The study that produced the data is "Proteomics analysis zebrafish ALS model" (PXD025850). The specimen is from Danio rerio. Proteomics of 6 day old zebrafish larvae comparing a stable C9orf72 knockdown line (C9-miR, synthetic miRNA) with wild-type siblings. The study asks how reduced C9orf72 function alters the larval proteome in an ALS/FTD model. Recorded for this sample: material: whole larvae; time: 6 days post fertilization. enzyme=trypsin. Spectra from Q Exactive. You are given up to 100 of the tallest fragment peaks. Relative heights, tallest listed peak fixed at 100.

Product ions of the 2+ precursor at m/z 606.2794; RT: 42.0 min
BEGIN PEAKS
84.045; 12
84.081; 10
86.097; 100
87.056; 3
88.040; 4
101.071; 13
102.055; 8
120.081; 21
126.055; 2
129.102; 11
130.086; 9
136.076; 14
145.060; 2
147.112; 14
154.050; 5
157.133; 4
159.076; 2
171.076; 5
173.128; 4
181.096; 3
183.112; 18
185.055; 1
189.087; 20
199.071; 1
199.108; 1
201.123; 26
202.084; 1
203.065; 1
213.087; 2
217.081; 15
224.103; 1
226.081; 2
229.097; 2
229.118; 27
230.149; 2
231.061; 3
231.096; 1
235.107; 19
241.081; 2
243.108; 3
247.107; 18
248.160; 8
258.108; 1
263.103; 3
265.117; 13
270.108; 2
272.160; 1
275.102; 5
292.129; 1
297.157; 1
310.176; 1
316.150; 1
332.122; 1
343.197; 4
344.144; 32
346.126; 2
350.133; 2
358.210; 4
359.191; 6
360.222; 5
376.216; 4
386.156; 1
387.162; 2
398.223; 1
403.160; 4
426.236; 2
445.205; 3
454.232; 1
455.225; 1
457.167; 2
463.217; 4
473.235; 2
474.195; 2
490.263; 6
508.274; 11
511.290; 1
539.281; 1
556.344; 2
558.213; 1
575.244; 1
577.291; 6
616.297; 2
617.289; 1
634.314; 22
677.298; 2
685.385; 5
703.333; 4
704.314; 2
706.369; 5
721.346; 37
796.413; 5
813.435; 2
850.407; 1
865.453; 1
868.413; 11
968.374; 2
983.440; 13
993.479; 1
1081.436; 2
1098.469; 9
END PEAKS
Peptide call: LDDFSGSNQTK
Certainty: confident, 99%
Mods: none
Calculated mass: 1210.5466 Da
Mass error: -1.9 ppm
Cleavages seen: 10 of 10
Protein: Thioredoxin (txna, Q7ZUI4)
Protein positions: 88-98
Organism: Danio rerio
Measured neutral mass: 1210.544 Da
Peak labels: 84.045 imm(Q-NH3); 84.081 imm(K-NH3); 86.097 imm(L/I); 87.056 imm(N); 88.040 imm(D); 101.071 imm(Q); 120.081 imm(F); 129.102 y1-H2O; 130.086 y1-NH3; 145.060 internal SG; 147.112 y1; 201.123 a2; 203.065 internal DD-CO; 229.118 b2; 230.149 y2-H2O; 231.061 internal DD; 235.107 internal FS; 243.108 internal NQ; 248.160 y2; 263.103 internal DF; 292.129 internal FSG; 316.150 a3; 332.122 internal DFS-H2O; 344.144 b3; 350.133 internal DFS; 358.210 y3-H2O; 359.191 y3-NH3; 376.216 y3; 387.162 internal GSNQ; 473.235 y4-NH3; 490.263 y4; 577.291 y5; 616.297 y6-H2O; 617.289 y6-NH3; 634.314 y6; 703.333 y7-H2O; 704.314 y7-NH3; 721.346 y7; 850.407 y8-H2O; 868.413 y8; 983.440 y9; 1081.436 y10-NH3; 1098.469 y10